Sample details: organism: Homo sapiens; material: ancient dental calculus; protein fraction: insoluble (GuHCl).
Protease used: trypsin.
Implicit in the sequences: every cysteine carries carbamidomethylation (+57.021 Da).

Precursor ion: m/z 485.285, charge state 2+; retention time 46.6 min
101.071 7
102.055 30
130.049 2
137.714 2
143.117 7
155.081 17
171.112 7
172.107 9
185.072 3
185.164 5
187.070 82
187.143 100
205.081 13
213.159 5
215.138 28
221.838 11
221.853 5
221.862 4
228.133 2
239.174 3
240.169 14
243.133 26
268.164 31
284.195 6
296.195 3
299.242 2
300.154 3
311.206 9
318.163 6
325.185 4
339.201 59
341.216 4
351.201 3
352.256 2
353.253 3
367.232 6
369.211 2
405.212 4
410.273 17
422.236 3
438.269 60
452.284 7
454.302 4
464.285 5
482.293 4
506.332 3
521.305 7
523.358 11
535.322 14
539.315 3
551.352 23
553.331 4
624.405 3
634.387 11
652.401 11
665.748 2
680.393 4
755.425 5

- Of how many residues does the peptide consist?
  The peptide has 10 residues.

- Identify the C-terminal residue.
  Glycine, G.

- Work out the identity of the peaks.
  187.14 a(2) | 187.07 y(2)-H2O | 438.27 int PGIAV | 339.20 int PGIA | 268.16 int LPG | 102.06 imm. E | 215.14 b(2) | 243.13 int LE | 551.35 int PGIAVL | 155.08 int PG | 535.32 b(6)-H2O | 205.08 y(2) | 634.39 b(7)-H2O | 652.40 b(7) | 171.11 int GI | 143.12 int GI-CO | 284.20 a(3) | 318.16 y(3) | 185.16 int VL-CO | 464.29 b(5)-H2O | 755.43 y(8) | 213.16 int VL | 341.22 a(4) | 553.33 b(6) | 454.30 a(5) | 482.29 b(5) | 624.41 a(7) | 300.15 y(3)-H2O | 351.20 b(4)-H2O | 369.21 b(4)

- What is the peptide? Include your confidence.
  TLPGIAVLEG
Assignment confidence: 99%

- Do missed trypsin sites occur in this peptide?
  Zero missed sites.